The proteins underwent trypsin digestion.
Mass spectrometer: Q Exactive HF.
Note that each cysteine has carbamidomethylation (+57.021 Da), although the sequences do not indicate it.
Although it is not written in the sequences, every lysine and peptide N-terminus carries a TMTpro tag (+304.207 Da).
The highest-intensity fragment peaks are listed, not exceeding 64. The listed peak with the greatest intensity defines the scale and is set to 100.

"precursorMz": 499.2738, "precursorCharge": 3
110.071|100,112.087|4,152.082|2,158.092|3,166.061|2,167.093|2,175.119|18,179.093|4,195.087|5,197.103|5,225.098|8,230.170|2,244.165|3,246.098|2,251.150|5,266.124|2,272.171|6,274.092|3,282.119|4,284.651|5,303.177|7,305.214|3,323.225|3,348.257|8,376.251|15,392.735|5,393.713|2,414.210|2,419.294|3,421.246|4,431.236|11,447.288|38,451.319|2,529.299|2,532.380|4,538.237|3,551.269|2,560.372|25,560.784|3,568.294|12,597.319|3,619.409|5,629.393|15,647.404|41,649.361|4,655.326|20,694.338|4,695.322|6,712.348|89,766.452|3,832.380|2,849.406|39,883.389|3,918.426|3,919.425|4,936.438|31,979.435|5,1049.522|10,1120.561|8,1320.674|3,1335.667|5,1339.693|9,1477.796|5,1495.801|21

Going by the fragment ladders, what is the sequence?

For the precursor at m/z 499.2738 in charge state 3+, the neutral mass is 1494.800 Da.

Starting from water plus a proton (19.018), the y series reads from the C-terminus:
y1 175.119: +156.101 = R
y2 303.177: +128.058 = Q
y3 431.236: +128.059 = Q
y4 568.294: +137.058 = H
y5 655.326: +87.032 = S
y6 712.348: +57.022 = G
y7 849.406: +137.058 = H
y8 936.438: +87.032 = S
y9 1049.522: +113.084 = L/I
y10 1120.561: +71.039 = A
The last y ion falls 375.25 short of MH+, which corresponds to A with the terminal +304.21

The b series is read from the N-terminus and starts from a proton (1.007):
b1 376.251: +375.244 = A with the terminal +304.21
b2 447.288: +71.037 = A
b3 560.372: +113.084 = L/I
b4 647.404: +87.032 = S

Peptide: AALSHGSHQQR | calculated mass: 1494.798 Da. Note that the steps do not separate L from I.

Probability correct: 99%
Marked peaks: y1 = 175.119, y2 = 303.177, y3 = 431.236, y4 = 568.294, y4^2+ = 284.651, y5 = 655.326, y6 = 712.348, y7 = 849.406, y8 = 936.438, y9 = 1049.522, y10 = 1120.561, y10^2+ = 560.784, b1 = 376.251, b2 = 447.288, b3 = 560.372, b4 = 647.404, b5^2+ = 392.735, b6^2+ = 421.246, b9^2+ = 597.319, y1-NH3 = 158.092, y3-NH3 = 414.210, y4-NH3 = 551.269, y6-H2O = 694.338, y6-NH3 = 695.322, y7-NH3 = 832.380, y8-H2O = 918.426, b4-H2O = 629.393, b5-H2O = 766.452, a1 = 348.257, a2 = 419.294, a3 = 532.380, a4 = 619.409, parent = 1495.801, internal HG-CO = 167.093, internal HG = 195.087, internal SH-CO = 197.103, internal SH = 225.098, internal HQ = 266.124, internal SHG = 282.119, immonium H = 110.071, immonium R-NH3 = 112.087, whole tag = 305.214